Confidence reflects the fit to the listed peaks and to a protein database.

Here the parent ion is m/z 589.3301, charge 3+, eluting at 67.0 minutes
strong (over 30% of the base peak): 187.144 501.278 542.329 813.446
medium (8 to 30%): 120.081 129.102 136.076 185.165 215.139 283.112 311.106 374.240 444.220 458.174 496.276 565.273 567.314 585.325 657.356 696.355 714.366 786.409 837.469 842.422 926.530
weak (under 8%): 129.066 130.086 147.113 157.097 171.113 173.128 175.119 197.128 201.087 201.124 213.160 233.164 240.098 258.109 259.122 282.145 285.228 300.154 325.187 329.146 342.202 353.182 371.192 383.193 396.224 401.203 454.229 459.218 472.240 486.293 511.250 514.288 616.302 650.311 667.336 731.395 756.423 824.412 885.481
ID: VILLDEPTVGLDPASAR
Confidence: strong
PTMs: none | Molecular formula: C78H132N20O26 | Calculated monoisotopic mass: 1764.9622 Da | Precursor mass error: +3.6 ppm | Explained intensity: 11% | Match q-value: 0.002 | Order not shown by the fragments: V1-I2, L3-T8, G10-L11, P13-A16
Peak identities: 175.119 y1+, 185.165 a2+, 213.160 b2+, 501.278 y5+, 616.302 y6+, 786.409 y8+, 885.481 y9+

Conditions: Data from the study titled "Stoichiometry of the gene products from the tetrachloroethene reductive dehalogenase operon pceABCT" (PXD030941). Protease used: trypsin. Instrument for these spectra: Orbitrap Exploris 480.